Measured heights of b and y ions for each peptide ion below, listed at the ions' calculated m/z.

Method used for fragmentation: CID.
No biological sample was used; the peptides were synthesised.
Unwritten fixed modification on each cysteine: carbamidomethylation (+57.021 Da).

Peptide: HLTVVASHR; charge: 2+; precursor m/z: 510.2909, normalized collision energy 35
-----
(175.119,40) [y1];
(251.150,529) [b2];
(285.161,20) [y5(2+)];
(312.178,30) [y2];
(352.198,60) [b3];
(399.210,50) [y3];
(423.235,30) [b8(2+)];
(441.761,140) [y8(2+)];
(451.266,170) [b4];
(470.247,140) [y4];
(550.335,50) [b5];
(569.315,120) [y5];
(621.372,40) [b6];
(668.384,160) [y6];
(708.404,10) [b7];
(769.432,999) [y7];
(845.463,20) [b8];
(882.516,90) [y8]
-----

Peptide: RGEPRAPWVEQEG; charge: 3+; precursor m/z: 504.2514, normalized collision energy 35
-----
(205.082,37) [y2];
(333.140,37) [y3];
(334.185,18) [b6(2+)];
(462.183,55) [y4];
(475.751,111) [b8(2+)];
(525.286,425) [b9(2+)];
(561.251,37) [y5];
(584.791,18) [y10(2+)];
(589.807,278) [b10(2+)];
(653.836,999) [b11(2+)];
(718.357,93) [b12(2+)]
-----

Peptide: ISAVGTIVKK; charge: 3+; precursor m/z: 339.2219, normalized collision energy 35
-----
(201.123,100) [b2];
(323.218,30) [y6(2+)];
(372.753,60) [y7(2+)];
(374.276,30) [y3];
(408.271,649) [y8(2+)];
(451.787,999) [y9(2+)];
(645.429,20) [y6]
-----

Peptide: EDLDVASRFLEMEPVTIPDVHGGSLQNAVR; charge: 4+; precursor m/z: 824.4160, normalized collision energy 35
-----
(569.310,40) [y11(2+)];
(587.326,180) [y5];
(630.334,20) [y18(3+)];
(638.314,90) [b11(2+)];
(674.014,10) [y19(3+)];
(675.350,130) [y13(2+)];
(703.835,70) [b12(2+)];
(731.892,60) [y14(2+)];
(754.723,30) [y21(3+)];
(768.356,310) [b13(2+)];
(782.416,120) [y15(2+)];
(866.417,20) [b15(2+)];
(880.476,999) [y17(2+)];
(884.790,20) [y24(3+)];
(886.427,20) [b8];
(901.485,20) [y9];
(903.446,10) [b25(3+)];
(908.469,40) [y25(3+)];
(941.492,20) [y26(3+)];
(944.997,50) [y18(2+)];
(946.132,30) [b26(3+)];
(973.482,10) [b17(2+)];
(1010.518,30) [y19(2+)];
(1017.529,20) [y28(3+)];
(1033.495,20) [b9];
(1038.544,20) [y10];
(1075.039,30) [y20(2+)];
(1079.522,10) [b19(2+)];
(1129.057,10) [b20(2+)];
(1137.612,10) [y11];
(1146.579,40) [b10];
(1275.622,30) [b11];
(1349.692,20) [y13];
(1406.662,10) [b12];
(1535.705,40) [b13]
-----

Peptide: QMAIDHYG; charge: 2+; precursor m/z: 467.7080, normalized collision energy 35
-----
(239.103,50) [y2];
(260.106,60) [b2];
(302.640,20) [y5(2+)];
(331.143,40) [b3];
(338.158,140) [y6(2+)];
(376.162,190) [y3];
(403.679,10) [y7(2+)];
(430.192,70) [b7(2+)];
(444.228,40) [b4];
(491.188,999) [y4];
(604.273,260) [y5];
(675.310,220) [y6];
(696.313,20) [b6]
-----

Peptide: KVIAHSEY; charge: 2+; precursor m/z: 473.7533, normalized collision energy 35
-----
(182.081,210) [y1];
(228.171,70) [b2];
(275.179,50) [b5(2+)];
(311.124,50) [y2];
(318.695,60) [b6(2+)];
(341.255,180) [b3];
(360.172,130) [y6(2+)];
(383.216,999) [b7(2+)];
(398.156,160) [y3];
(409.706,40) [y7(2+)];
(412.292,150) [b4];
(535.215,240) [y4];
(549.351,500) [b5];
(606.252,400) [y5];
(636.383,210) [b6];
(719.336,719) [y6];
(765.425,190) [b7];
(818.404,649) [y7]
-----